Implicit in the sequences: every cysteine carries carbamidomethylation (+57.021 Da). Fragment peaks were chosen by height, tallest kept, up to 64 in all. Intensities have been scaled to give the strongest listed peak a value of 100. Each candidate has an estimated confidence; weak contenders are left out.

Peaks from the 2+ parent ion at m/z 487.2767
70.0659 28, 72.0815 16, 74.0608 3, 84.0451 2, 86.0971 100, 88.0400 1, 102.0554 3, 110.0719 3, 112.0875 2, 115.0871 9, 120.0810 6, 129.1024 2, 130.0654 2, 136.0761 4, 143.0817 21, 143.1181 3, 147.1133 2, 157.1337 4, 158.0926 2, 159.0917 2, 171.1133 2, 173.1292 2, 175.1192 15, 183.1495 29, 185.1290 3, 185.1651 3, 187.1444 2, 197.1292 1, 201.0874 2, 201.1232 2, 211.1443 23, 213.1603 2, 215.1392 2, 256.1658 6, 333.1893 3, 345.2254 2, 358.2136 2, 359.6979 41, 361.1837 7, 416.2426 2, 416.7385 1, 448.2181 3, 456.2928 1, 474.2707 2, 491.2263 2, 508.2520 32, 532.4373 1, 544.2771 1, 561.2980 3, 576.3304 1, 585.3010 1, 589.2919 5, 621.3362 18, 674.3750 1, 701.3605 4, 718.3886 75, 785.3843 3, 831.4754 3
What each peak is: y1 +R (175.12), y3 +GE (361.18), y4 +F (508.25), y5 +L (621.34), y6 +P (718.39), y6++ (359.70), y7 +L (831.48), y7++ (416.24), b2 +AA (143.08), b3 +L (256.17), y1-NH3 (158.09), y4-NH3 (491.23), y6-NH3 (701.36), a2 (115.09), int(AL-CO) (157.13), int(LP-CO) (183.15), int(AL) (185.13), int(LP) (211.14), int(PLF) (358.21), int(PLFGE) (544.28), imm(P) (70.07), imm(E-H2O) (84.05), imm(L/I) (86.10), imm(E) (102.06), imm(R-NH3) (112.09), imm(F) (120.08)
Best hit: AALPLFGER
Match confidence: confident
Modifications: none
Mass error: -0.4 ppm
Protein's organism: Frankia alni
Further peaks fit a co-eluting peptide: DRAELAELLDTGR (3+), giving y3 (333.19), y4 (448.22), y5 (561.30), b5 (585.30), b7 (785.38)

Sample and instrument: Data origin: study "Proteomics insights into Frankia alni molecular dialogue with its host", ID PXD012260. The analysed material came from Frankia alni ACN14a. Conditions of this sample: strain: ACN14a. Cleaved with trypsin. Acquisition was done on Q Exactive.